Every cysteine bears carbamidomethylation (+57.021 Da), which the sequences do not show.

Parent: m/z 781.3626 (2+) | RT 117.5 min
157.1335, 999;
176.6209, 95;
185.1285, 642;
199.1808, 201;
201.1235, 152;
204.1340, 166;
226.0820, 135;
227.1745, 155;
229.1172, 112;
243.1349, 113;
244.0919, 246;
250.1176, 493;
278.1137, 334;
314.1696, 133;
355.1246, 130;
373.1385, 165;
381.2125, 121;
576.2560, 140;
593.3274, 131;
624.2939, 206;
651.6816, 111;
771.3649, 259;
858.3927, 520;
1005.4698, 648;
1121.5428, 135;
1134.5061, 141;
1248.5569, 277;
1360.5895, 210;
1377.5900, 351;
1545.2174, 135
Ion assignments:
- y3, 381.2125
- y5, 624.2939
- y6, 771.3649
- y7, 858.3927
- y8, 1005.4698
- y9, 1134.5061
- y10, 1248.5569
- y11, 1377.5900
- b2, 185.1285
- b3, 314.1696
- a2, 157.1335
- int(EN-H2O), 226.0820
- int(IE), 243.1349
- int(EN), 244.0919
ID: AIENEFSFNESFK
Confidence in the match: almost certain, 99%
Calculated monoisotopic mass: 1560.7096 Da
Intensity explained: 63%
Protein: AAA domain-containing protein (aq_1404, O67404)
Protein's organism: Aquifex aeolicus
Observed mass: 1560.711 Da
Order not shown by the fragments: A1-I2, N9-E10, S11-K13

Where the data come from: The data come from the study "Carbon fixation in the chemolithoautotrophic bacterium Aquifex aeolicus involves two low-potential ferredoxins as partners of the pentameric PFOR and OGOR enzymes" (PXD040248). Organism(s): Aquifex aeolicus. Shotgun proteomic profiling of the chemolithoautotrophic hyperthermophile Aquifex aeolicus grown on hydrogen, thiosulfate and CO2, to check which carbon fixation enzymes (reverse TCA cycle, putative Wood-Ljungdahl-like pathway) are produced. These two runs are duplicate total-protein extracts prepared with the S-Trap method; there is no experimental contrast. Recorded for this sample: strain: VF5; material: cells; medium: SME mineral medium with H2/CO2 and thiosulfate; time: late exponential phase; extract: soluble fraction. The protein sample was treated with trypsin for digestion. Instrument used: Q Exactive. Fragmentation used: HCD.